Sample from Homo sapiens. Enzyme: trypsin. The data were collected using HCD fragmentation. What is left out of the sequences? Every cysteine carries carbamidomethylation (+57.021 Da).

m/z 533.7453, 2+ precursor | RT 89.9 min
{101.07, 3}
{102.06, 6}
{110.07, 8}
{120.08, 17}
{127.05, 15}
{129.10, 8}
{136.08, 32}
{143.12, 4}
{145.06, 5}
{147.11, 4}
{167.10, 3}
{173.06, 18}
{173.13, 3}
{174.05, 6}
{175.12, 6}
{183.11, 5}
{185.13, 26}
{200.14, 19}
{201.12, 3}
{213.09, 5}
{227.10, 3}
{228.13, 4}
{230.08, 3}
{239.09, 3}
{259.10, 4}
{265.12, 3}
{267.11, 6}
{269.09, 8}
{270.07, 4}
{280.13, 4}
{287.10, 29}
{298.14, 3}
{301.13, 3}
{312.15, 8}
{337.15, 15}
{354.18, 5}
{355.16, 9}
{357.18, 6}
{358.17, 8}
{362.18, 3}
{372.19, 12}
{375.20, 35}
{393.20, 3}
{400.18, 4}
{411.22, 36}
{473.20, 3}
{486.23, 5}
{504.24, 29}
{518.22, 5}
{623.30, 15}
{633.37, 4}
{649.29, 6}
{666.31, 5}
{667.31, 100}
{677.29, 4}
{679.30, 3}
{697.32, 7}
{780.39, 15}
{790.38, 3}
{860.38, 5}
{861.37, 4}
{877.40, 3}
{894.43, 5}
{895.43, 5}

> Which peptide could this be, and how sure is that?
1. (carb)-ENIYENNK (confident, 99%)

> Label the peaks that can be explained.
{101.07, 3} unassigned
{102.06, 6} imm E
{110.07, 8} unassigned
{120.08, 17} unassigned
{127.05, 15} unassigned
{129.10, 8} y1-18
{136.08, 32} imm Y
{143.12, 4} unassigned
{145.06, 5} a1
{147.11, 4} y1
{167.10, 3} unassigned
{173.06, 18} b1
{173.13, 3} unassigned
{174.05, 6} unassigned
{175.12, 6} unassigned
{183.11, 5} unassigned
{185.13, 26} unassigned
{200.14, 19} NI-28 internal
{201.12, 3} unassigned
{213.09, 5} unassigned
{227.10, 3} unassigned
{228.13, 4} NI internal
{230.08, 3} unassigned
{239.09, 3} unassigned
{259.10, 4} a2
{265.12, 3} unassigned
{267.11, 6} unassigned
{269.09, 8} b2-18
{270.07, 4} b2-17
{280.13, 4} unassigned
{287.10, 29} b2
{298.14, 3} unassigned
{301.13, 3} unassigned
{312.15, 8} unassigned
{337.15, 15} unassigned
{354.18, 5} unassigned
{355.16, 9} unassigned
{357.18, 6} unassigned
{358.17, 8} y3-17
{362.18, 3} unassigned
{372.19, 12} a3
{375.20, 35} y3
{393.20, 3} unassigned
{400.18, 4} b3
{411.22, 36} unassigned
{473.20, 3} unassigned
{486.23, 5} y4-18
{504.24, 29} y4
{518.22, 5} unassigned
{623.30, 15} unassigned
{633.37, 4} unassigned
{649.29, 6} y5-18
{666.31, 5} unassigned
{667.31, 100} y5
{677.29, 4} unassigned
{679.30, 3} unassigned
{697.32, 7} unassigned
{780.39, 15} y6
{790.38, 3} unassigned
{860.38, 5} unassigned
{861.37, 4} unassigned
{877.40, 3} y7-17
{894.43, 5} y7
{895.43, 5} y7+i

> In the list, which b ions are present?
b1, b2 and b3.

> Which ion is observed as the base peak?
m/z 667.31 is identified as y5, representing the last 5 residues (YENNK), charge 1+.

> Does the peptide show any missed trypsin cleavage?
No site was missed.

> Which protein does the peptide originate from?
MICAL-like protein 2 (MICALL2, Q8IY33), residues 56 to 63.